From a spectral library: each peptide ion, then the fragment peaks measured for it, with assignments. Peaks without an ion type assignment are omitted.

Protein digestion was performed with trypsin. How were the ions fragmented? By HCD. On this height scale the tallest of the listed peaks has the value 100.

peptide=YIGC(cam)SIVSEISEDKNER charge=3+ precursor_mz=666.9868
175.119  12 (y(1)),
201.124  13 (internal-SI),
249.160  100 (a(2)),
277.153  16 (b(2)),
287.082  21 (internal-GC(cam)S-18),
305.093  18 (internal-GC(cam)S),
546.296  12 (y(4)),
603.788  10 (y(10)(2+)),
604.289  11 (y(10)(2+) M+1),
653.316  17 (y(11)(2+)),
753.374  14 (y(13)(2+)),
861.903  54 (y(15)(2+)),
877.404  36 (y(7)),
990.481  25 (y(8)),
1119.524  9 (y(9)),
1206.563  55 (y(10)),
1288.622  8 (y(11)-17),
1305.623  34 (y(11)),
1505.751  10 (y(13))
Confidence: 99%